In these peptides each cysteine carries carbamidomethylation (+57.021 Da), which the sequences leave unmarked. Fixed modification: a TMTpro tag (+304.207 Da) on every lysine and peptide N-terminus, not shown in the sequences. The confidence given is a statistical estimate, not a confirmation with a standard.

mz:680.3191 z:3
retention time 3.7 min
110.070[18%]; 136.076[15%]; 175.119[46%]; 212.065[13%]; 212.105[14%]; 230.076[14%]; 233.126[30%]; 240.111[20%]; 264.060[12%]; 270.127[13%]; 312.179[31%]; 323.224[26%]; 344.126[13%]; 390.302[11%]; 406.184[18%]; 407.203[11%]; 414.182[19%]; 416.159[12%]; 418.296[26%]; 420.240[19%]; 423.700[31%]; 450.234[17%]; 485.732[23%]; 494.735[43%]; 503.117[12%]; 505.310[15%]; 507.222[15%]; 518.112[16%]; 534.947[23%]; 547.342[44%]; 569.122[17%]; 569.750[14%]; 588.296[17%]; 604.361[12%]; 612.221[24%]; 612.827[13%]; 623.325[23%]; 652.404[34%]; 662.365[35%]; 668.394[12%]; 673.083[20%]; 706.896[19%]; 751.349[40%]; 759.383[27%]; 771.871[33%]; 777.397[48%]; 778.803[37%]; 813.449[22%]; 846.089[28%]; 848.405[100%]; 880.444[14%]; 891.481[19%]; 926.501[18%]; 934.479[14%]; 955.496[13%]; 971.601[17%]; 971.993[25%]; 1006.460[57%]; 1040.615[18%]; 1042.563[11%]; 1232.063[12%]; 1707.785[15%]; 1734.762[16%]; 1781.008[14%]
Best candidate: IEDDNDNAPYFEHR, probability 0.99
Modifications: only the fixed ones
Molecular formula: C82[13C]7H128N22[15N]2O31
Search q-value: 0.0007
Protein's organism: Homo sapiens
Precursor neutral mass: 2037.935 Da
Stretches of unproven order: N5-D6, N7-A8, F11-E12
Ion assignments:
110.070[18%] <imm H>; 136.076[15%] <imm Y>; 175.119[46%] <y(1)+>; 212.065[13%] <unknown>; 212.105[14%] <y(3)-H2O++>; 230.076[14%] <unknown>; 233.126[30%] <unknown>; 240.111[20%] <unknown>; 264.060[12%] <unknown>; 270.127[13%] <unknown>; 312.179[31%] <y(2)+>; 323.224[26%] <unknown>; 344.126[13%] <unknown>; 390.302[11%] <a(1)+>; 406.184[18%] <unknown>; 407.203[11%] <unknown>; 414.182[19%] <unknown>; 416.159[12%] <unknown>; 418.296[26%] <b(1)+>; 420.240[19%] <unknown>; 423.700[31%] <unknown>; 450.234[17%] <unknown>; 485.732[23%] <unknown>; 494.735[43%] <unknown>; 503.117[12%] <unknown>; 505.310[15%] <unknown>; 507.222[15%] <unknown>; 518.112[16%] <unknown>; 534.947[23%] <unknown>; 547.342[44%] <b(2)+>; 569.122[17%] <unknown>; 569.750[14%] <unknown>; 588.296[17%] <y(4)+>; 604.361[12%] <unknown>; 612.221[24%] <unknown>; 612.827[13%] <unknown>; 623.325[23%] <unknown>; 652.404[34%] <unknown>; 662.365[35%] <b(3)+>; 668.394[12%] <unknown>; 673.083[20%] <unknown>; 706.896[19%] <unknown>; 751.349[40%] <y(5)+>; 759.383[27%] <b(4)-H2O+>; 771.871[33%] <unknown>; 777.397[48%] <b(4)+>; 778.803[37%] <unknown>; 813.449[22%] <unknown>; 846.089[28%] <unknown>; 848.405[100%] <y(6)+>; 880.444[14%] <unknown>; 891.481[19%] <unknown>; 926.501[18%] <unknown>; 934.479[14%] <unknown>; 955.496[13%] <unknown>; 971.601[17%] <unknown>; 971.993[25%] <unknown>; 1006.460[57%] <b(6)+>; 1040.615[18%] <unknown>; 1042.563[11%] <unknown>; 1232.063[12%] <unknown>; 1707.785[15%] <unknown>; 1734.762[16%] <unknown>; 1781.008[14%] <unknown>

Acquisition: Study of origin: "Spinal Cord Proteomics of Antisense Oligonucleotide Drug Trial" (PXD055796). Derived from Homo sapiens. Recorded for this sample: run type: fraction series; material: spinal cord tissue; extract: high-pH reversed-phase peptide fraction; fraction: 23. The enzyme used for digestion was trypsin. Spectra were acquired by HCD fragmentation; the instrument was Orbitrap Astral.